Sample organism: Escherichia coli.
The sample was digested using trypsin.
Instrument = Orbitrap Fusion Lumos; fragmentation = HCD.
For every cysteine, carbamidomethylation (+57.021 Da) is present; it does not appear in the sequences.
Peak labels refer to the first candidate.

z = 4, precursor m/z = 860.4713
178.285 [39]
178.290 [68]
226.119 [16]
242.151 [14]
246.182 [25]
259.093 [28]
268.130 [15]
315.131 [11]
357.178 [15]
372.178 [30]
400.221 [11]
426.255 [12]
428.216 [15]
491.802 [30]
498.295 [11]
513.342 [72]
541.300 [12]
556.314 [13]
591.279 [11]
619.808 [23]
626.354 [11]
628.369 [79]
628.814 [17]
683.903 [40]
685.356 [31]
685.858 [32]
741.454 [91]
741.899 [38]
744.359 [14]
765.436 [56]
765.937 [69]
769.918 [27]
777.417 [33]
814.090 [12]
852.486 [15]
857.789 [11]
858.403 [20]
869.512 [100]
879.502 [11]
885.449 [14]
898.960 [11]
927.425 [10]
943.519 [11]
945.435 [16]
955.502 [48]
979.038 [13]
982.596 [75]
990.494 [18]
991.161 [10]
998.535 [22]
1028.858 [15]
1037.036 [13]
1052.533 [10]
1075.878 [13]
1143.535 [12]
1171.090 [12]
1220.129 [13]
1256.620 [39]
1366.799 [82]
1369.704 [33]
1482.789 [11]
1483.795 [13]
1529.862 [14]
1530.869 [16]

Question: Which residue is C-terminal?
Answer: Lysine, symbol K.

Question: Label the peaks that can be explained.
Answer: y2 = 246.182; y5 = 513.342; y6 = 628.369; y7 = 741.454; y8 = 869.512; y9 = 982.596; y9(2+) = 491.802; y13 = 1366.799; y13(2+) = 683.903; y14 = 1529.862; y14(2+) = 765.436; y17(2+) = 943.519; y18(2+) = 979.038; b2 = 259.093; b3 = 372.178; b6 = 744.359; b7 = 858.403; b8 = 945.435; b10 = 1143.535; b11 = 1256.620; b12 = 1369.704; b13 = 1482.789; y8-NH3 = 852.486; y8-H2O(2+) = 426.255; b8-H2O = 927.425; int(PQ) = 226.119; int(LQ) = 242.151; int(AEN) = 315.131; int(ENI) = 357.178; int(LAEN) = 428.216; int(PSTVL) = 498.295; int(PSTVLQ) = 626.354; y14(2+)+i = 765.937; b13+i = 1483.795; y14+i = 1530.869

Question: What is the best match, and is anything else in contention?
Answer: EELPQFNSPTILLAENIYPSTVLQLDPAVVK
Match confidence: 99%
Runners-up: n/a

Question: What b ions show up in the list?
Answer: b2, b3, b6, b7, b8, b10, b11, b12 and b13.

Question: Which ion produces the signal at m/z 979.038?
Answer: The peak at m/z 979.038 is y18(2+): the last 18 residues (AENIYPSTVLQLDPAVVK), charge 2+.